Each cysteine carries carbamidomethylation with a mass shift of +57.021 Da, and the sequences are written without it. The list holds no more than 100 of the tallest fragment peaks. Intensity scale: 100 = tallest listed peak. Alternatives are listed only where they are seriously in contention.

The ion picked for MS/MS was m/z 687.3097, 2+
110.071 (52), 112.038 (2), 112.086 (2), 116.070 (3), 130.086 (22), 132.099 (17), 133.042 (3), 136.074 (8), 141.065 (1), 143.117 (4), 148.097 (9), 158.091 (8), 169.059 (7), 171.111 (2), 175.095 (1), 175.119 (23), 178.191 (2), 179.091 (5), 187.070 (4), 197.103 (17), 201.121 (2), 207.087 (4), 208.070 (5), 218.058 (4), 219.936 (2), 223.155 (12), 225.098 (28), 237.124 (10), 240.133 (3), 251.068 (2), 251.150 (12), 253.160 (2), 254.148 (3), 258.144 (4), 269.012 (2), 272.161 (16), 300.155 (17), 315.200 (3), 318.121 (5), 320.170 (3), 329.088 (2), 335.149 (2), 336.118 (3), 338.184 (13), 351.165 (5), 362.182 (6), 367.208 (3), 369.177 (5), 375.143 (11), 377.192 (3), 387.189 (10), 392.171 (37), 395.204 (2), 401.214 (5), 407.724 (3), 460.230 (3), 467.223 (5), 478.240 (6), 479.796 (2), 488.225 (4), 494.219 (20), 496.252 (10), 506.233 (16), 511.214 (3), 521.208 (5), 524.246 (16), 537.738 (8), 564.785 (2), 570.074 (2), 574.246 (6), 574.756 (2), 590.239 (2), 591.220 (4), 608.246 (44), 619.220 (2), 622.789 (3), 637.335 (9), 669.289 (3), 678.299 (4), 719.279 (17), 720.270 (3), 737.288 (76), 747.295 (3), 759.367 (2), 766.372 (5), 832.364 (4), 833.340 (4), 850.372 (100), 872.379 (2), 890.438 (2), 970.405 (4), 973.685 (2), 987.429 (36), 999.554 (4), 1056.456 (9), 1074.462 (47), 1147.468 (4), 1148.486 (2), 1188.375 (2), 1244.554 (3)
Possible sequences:
1. (+42.01)-SGLSHLESEGCR: high, 99%
Theoretical neutral mass: 1372.6041 Da
Matched intensity: 79%
Bond coverage: 10 of 11
Neutral mass: 1372.605 Da
Residues the ladder does not order: S8-E9
Marked peaks: 850.372 = y7+; 737.288 = y6+; 110.071 = immonium H; 1074.462 = y9+; 608.246 = y5+; 392.171 = y3+; 987.429 = y8+; 225.098 = internal-SH; 175.119 = y1+; 494.219 = y8++; 300.155 = b3+; 719.279 = y6-H2O+; 197.103 = internal-SH-CO; 272.161 = a3+; 506.233 = b5-H2O+; 524.246 = b5+; 338.184 = internal-LSH; 251.150 = internal-HL; 223.155 = internal-HL-CO; 375.143 = y3-NH3+; 387.189 = b4+; 496.252 = a5+; 637.335 = b6+; 1056.456 = y9-H2O+; 158.091 = y1-NH3+; 537.738 = y9++; 169.059 = b2-H2O+; 467.223 = internal-SHLE; 766.372 = b7+; 318.121 = y2-NH3+; 369.177 = b4-H2O+; 591.220 = y5-NH3+; 218.058 = internal-GC; 678.299 = precursor-H2O++; 187.070 = b2+; 833.340 = y7-NH3+; 207.087 = internal-SH-H2O; 970.405 = y8-NH3+; 143.117 = internal-GL-CO; 258.144 = internal-GLS; 832.364 = y7-H2O+; 133.042 = immonium C(cam); 622.789 = y11++; 240.133 = internal-GLS-H2O; 320.170 = internal-LSH-H2O; 590.239 = y5-H2O+; 395.204 = internal-GLSH; 335.149 = y2+; 171.111 = internal-GL; 112.086 = immonium R-NH3

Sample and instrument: The origin of the sample is Mus musculus. The sample: strain: C57BL/6; material: primary cortical neurons (embryonic, 7 days in vitro); medium: neurobasal medium with B27; extract: N-terminal peptide enrichment (TAILS); fraction: fraction 1. Protease used: trypsin. The peptide ions were fragmented by HCD; the mass spectrometer was LTQ Orbitrap.